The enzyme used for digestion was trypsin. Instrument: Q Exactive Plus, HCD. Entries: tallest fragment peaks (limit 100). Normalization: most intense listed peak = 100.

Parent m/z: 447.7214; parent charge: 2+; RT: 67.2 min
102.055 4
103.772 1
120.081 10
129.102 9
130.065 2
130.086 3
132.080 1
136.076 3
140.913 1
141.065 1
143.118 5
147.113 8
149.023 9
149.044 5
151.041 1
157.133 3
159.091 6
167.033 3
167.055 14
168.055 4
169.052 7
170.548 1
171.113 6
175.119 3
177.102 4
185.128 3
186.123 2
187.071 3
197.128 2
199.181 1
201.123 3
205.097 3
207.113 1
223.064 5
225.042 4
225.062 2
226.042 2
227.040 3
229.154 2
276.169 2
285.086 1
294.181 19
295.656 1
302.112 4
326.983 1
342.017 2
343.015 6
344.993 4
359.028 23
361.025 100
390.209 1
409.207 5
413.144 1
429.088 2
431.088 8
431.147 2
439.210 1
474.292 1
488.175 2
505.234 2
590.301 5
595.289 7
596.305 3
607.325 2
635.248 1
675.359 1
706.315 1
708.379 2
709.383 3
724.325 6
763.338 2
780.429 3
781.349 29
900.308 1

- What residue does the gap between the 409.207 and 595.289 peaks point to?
  The distance between the peaks is 186.082, which fits the residue mass of tryptophan (W), 186.079.

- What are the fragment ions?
  147.113 -> y1, 294.181 -> y2, 409.207 -> y3, 595.289 -> y4, 724.325 -> y5, 781.349 -> y6, 171.113 -> b2, 129.102 -> y1-H2O, 130.086 -> y1-NH3, 276.169 -> y2-H2O, 706.315 -> y5-H2O, 763.338 -> y6-H2O, 143.118 -> a2, 439.210 -> parent-NH3^2, 488.175 -> int(GEWD), 102.055 -> imm(E), 120.081 -> imm(F), 159.091 -> imm(W)

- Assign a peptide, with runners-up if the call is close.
  LGEWDFK
Match probability: 0.99